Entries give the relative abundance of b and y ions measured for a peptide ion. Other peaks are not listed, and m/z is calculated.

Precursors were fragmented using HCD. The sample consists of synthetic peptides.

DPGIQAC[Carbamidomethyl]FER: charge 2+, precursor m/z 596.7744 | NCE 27
[175.12,10] "y1+"
[213.09,18] "b2+"
[270.11,44] "b3+"
[304.16,7] "y2+"
[383.19,20] "b4+"
[451.23,3] "y3+"
[511.25,12] "b5+"
[539.26,34] "y9++"
[582.29,6] "b6+"
[611.26,12] "y4+"
[682.30,41] "y5+"
[810.36,100] "y6+"
[923.44,6] "y7+"
[980.46,21] "y8+"

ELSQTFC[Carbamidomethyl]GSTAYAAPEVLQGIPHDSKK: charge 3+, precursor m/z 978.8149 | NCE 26
[147.11,12] "y1+"
[243.13,28] "b2+"
[458.22,13] "b4+"
[711.38,100] "y6+"
[724.40,77] "y13++"
[759.92,27] "y14++"
[795.44,15] "y15++"
[876.97,21] "y16++"
[881.48,39] "y8+"
[912.49,35] "y17++"
[963.01,25] "y18++"
[1006.53,16] "y19++"
[1009.54,16] "y9+"
[1035.04,70] "y20++"
[1115.05,90] "y21++"
[1122.63,16] "y10+"
[1188.59,83] "y22++"
[1239.11,66] "y23++"
[1346.66,30] "y25++"
[1447.79,47] "y13+"

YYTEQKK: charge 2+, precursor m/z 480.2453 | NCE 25
[147.11,6] "y1+"
[275.21,3] "y2+"
[317.18,2] "y5++"
[327.13,23] "b2+"
[398.71,13] "y6++"
[403.27,5] "y3+"
[428.18,4] "b3+"
[532.31,7] "y4+"
[633.36,100] "y5+"
[796.42,28] "y6+"

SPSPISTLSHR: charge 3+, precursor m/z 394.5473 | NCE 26
[156.59,3] "y2++"
[175.12,18] "y1+"
[185.09,76] "b2+"
[200.11,10] "y3++"
[256.65,12] "y4++"
[272.12,12] "b3+"
[307.17,7] "y5++"
[312.18,16] "y2+"
[350.69,13] "y6++"
[369.18,8] "b4+"
[399.21,100] "y3+"
[407.23,15] "y7++"
[455.76,92] "y8++"
[482.26,13] "b5+"
[499.27,61] "y9++"
[504.26,4] "b10++"
[512.29,42] "y4+"
[547.80,8] "y10++"
[569.29,3] "b6+"
[613.34,32] "y5+"
[670.34,5] "b7+"
[700.37,99] "y6+"
[783.42,1] "b8+"
[813.46,20] "y7+"
[910.51,6] "y8+"
[997.54,1] "y9+"